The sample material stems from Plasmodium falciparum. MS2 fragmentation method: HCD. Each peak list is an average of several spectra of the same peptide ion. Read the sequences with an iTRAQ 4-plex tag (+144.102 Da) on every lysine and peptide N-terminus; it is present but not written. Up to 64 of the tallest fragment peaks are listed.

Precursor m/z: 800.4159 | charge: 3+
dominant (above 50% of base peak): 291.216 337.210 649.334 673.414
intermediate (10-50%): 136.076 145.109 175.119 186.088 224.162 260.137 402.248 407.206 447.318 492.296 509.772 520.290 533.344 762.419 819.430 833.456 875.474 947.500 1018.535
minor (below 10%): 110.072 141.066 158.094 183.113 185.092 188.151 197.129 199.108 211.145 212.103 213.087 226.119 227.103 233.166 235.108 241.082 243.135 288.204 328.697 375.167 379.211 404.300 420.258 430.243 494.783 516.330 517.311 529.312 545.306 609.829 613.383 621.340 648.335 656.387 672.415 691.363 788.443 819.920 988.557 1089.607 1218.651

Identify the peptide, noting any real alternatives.
DFIEIANAYETLSDPEKR, 0.99

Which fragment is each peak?
ion	m/z
immonium Y	136.076
tag ion	145.109
y1-NH3	158.094
y1	175.119
int(DP-CO)	185.092
int(AN)	186.088
int(PE-CO)	199.108
int(DP)	213.087
y2^2+	224.162
int(PE)	227.103
int(AY)	235.108
int(IE)	243.135
b1	260.137
y4-NH3^2+	328.697
y4^2+	337.210
a2	379.211
int(EK)	402.248
b2	407.206
y2	447.318
a3	492.296
y7^2+	494.783
b3	520.290
y8^2+	545.306
y9^2+	609.829
a4	621.340
b4	649.334
y4-NH3	656.387
y4	673.414
y10^2+	691.363
b5	762.419
y5	788.443
b6	833.456
y6	875.474
b7	947.500
y7	988.557
b8	1018.535
y8	1089.607
y9	1218.651

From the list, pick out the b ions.
b1, b2, b3, b4, b5, b6, b7 and b8.

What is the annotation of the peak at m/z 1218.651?
The ion at m/z 1218.651 is y9, corresponding to the last 9 residues (ETLSDPEKR), charge 1+.

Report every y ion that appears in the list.
y1, y2, y4, y5, y6, y7, y8, y9 and y10.